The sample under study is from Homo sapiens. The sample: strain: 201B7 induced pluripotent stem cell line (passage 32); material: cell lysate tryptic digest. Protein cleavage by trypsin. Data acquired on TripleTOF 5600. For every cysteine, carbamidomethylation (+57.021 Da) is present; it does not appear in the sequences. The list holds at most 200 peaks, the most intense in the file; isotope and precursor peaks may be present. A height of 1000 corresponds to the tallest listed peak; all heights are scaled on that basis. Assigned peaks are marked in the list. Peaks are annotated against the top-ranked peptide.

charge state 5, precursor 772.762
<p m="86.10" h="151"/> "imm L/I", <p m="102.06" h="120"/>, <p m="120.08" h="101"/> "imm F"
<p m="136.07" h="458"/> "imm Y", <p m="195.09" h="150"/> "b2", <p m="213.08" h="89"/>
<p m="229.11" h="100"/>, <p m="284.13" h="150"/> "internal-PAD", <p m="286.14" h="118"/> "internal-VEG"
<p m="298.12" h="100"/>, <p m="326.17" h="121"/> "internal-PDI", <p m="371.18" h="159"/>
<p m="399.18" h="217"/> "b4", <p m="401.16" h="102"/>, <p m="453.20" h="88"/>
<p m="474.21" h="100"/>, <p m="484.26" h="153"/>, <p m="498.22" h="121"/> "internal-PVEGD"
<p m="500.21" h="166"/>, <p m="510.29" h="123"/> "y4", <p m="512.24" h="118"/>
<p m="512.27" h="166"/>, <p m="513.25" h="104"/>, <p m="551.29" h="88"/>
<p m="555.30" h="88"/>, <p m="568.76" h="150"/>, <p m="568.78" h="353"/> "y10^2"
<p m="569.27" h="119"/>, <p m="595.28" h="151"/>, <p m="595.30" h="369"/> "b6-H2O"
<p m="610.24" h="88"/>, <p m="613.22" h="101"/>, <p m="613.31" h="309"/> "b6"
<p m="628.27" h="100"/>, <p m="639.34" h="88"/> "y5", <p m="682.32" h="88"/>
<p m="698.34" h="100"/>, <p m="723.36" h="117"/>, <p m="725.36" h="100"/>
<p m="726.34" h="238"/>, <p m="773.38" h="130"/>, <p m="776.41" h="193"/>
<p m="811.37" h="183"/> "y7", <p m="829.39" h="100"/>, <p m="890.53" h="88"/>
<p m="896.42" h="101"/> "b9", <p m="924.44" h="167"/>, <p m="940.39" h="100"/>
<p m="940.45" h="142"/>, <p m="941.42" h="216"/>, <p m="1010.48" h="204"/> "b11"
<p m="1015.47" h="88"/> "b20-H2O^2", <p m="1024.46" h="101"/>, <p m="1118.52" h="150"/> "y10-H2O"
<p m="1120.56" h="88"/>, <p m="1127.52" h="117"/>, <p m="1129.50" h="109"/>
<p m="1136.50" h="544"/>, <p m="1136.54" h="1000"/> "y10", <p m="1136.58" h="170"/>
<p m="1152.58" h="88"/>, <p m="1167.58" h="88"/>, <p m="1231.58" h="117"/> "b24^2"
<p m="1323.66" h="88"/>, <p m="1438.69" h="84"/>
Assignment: GHGFITPADGGPDIFLHISDVEGEYVPVEGDEVTYK
How sure: 90%
Not ruled out: none in contention
Mods: none
Chemical formula: C175H255N41O58
Cleavages seen: 10 of 35
Source protein: Calcium-regulated heat-stable protein 1 (CARHSP1, Q9Y2V2)
Location: 75-110
Species: Homo sapiens
Neutral mass: 3858.774 Da
Residues whose order the peaks leave open: G1-H2, G3-F4, I5-T6, P7-D9, P12-E24, Y25-V26, P27-E29, G30-D31, V33-K36